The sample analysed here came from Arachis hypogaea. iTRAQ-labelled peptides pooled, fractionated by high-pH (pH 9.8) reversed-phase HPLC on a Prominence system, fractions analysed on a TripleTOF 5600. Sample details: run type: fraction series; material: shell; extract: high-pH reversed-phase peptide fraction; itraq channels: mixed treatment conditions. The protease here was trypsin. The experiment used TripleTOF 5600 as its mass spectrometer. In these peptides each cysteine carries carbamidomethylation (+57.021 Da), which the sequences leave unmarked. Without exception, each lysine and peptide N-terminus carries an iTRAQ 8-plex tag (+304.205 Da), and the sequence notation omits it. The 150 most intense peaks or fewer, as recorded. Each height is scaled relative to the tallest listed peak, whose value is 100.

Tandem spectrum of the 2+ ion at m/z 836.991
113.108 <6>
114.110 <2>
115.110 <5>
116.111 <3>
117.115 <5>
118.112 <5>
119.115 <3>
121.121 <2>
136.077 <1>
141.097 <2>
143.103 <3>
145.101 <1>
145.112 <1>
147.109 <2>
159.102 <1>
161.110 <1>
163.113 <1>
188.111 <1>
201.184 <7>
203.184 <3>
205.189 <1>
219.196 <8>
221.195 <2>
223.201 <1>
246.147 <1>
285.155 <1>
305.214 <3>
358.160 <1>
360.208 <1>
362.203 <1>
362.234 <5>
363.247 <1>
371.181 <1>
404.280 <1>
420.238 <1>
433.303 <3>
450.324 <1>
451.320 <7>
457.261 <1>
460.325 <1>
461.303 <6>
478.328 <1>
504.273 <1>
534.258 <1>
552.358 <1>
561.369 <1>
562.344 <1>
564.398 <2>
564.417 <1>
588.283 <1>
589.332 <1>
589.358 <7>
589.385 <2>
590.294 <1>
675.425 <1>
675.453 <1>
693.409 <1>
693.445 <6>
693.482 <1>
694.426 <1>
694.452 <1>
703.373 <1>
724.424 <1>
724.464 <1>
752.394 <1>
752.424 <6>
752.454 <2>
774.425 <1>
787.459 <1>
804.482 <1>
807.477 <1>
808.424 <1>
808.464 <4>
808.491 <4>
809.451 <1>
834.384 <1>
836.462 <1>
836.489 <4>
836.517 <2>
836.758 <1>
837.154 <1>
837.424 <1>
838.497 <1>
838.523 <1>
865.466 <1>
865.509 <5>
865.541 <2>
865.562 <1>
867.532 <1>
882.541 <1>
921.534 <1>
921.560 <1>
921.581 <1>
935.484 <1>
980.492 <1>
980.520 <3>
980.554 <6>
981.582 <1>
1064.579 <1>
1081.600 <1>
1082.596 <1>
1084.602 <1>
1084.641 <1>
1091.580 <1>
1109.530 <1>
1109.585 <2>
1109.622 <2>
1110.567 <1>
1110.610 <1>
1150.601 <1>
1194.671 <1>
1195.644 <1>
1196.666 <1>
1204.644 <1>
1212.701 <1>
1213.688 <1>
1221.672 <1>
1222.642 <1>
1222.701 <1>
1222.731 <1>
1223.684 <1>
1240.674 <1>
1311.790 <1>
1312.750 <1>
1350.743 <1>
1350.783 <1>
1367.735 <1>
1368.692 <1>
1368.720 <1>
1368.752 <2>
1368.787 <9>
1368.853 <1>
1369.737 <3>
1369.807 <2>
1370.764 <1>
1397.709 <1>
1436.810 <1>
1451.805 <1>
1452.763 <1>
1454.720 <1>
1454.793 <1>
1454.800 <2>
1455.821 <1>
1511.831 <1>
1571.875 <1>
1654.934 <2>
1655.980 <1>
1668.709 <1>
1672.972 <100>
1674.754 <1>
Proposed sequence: VGYGLADELK (0.75) / VGYGALDELK (0.20)
Neutral mass: 1671.967 Da
Fragment ions for the leading candidate: tag reporter 113.11 | tag reporter 114.11 | tag reporter 115.11 | tag reporter 116.11 | tag reporter 117.12 | tag reporter 118.11 | tag reporter 119.12 | tag reporter 121.12 | Y immonium 136.08 | cleaved tag 305.21 | b(1) 404.28 | a(2) 433.30 | y(1) 451.32 | b(2) 461.30 | y(2) 564.40 | y(3)-H2O 675.43 | y(3) 693.45 | y(3)+i 694.45 | y(4) 808.46 | b(6) 865.51 | b(7) 980.52 | b(8)-H2O 1091.58 | b(8) 1109.59 | y(8)-H2O 1194.67 | y(8)-NH3 1195.64 | b(9)-H2O 1204.64 | y(8) 1212.70 | b(9) 1222.64 | prec 1672.97